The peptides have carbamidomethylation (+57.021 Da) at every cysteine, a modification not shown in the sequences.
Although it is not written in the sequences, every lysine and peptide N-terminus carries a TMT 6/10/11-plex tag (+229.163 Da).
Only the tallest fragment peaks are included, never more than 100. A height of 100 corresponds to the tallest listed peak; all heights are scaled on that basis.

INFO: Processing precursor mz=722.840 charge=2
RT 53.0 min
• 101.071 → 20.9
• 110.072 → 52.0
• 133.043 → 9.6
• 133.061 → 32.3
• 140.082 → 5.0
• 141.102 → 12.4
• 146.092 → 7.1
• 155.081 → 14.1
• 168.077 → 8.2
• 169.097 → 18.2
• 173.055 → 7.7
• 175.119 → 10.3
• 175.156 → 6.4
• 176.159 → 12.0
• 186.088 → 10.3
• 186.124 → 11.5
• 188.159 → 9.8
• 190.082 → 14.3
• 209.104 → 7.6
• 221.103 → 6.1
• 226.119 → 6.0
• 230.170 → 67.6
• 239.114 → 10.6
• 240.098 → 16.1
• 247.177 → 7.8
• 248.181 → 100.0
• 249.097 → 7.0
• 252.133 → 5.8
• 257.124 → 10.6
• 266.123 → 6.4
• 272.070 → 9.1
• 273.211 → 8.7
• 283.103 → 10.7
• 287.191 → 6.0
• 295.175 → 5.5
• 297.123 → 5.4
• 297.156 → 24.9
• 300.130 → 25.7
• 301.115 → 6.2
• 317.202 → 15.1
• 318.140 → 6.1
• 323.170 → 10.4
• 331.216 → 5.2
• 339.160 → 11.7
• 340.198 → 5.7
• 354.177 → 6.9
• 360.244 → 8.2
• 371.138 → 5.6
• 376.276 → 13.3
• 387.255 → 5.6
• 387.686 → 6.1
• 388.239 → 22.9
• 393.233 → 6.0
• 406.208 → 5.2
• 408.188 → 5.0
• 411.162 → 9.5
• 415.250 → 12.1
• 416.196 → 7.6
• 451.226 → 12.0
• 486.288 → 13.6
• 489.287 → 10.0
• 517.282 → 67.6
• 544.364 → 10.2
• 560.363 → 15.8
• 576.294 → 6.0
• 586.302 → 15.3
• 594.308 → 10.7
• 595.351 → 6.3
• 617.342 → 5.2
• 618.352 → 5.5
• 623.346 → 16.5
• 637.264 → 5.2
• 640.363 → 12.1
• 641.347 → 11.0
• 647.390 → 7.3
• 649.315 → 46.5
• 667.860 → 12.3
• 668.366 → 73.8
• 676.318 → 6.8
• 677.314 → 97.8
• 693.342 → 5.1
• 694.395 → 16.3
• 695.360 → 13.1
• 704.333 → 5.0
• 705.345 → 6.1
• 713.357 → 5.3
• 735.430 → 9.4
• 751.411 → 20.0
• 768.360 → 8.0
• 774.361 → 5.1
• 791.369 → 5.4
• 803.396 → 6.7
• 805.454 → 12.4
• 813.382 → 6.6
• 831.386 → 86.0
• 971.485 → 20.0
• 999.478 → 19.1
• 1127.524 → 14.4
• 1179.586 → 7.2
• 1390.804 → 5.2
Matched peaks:
* 677.31 = b4
* 831.39 = b6
* 230.17 = intact tag
* 517.28 = b3
* 649.32 = a4
* 133.06 = y1
* 300.13 = y3-H2O
* 297.16 = int(PAQ)
* 388.24 = b2
* 101.07 = immonium Q
* 971.49 = a8
* 999.48 = b8
* 317.20 = b1
* 1127.52 = b9
* 190.08 = y2
* 451.23 = int(PGPAQ)
* 323.17 = int(PGPA)
* 489.29 = a3
* 133.04 = immonium C(cam)
* 360.24 = a2
* 768.36 = y8
* 173.06 = y2-NH3
* 354.18 = int(GPAQ)
* 803.40 = a6
* 813.38 = b6-H2O
* 301.12 = y3-NH3
* 318.14 = y3
* 226.12 = int(GPA)
* 252.13 = int(PGP)
* 774.36 = b5
Peptide: SAECPGPAQQGN
Reliability: 0.99
Close rivals: none
Modifications: only the fixed ones
Chemical formula: C55[13C]4H94N17[15N]O22S
Explained intensity: 45%
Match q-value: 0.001
From protein: Fetuin B (FETUB, A0A8C0NZ33)
Residues: 368-379
Observed mass: 1443.665 Da

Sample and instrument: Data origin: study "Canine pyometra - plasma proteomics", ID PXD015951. The biological source of the sample is Canis lupus familiaris. Sample conditions: material: blood plasma. Proteolytic enzyme: trypsin. Mass spectrometer used: Q Exactive Plus.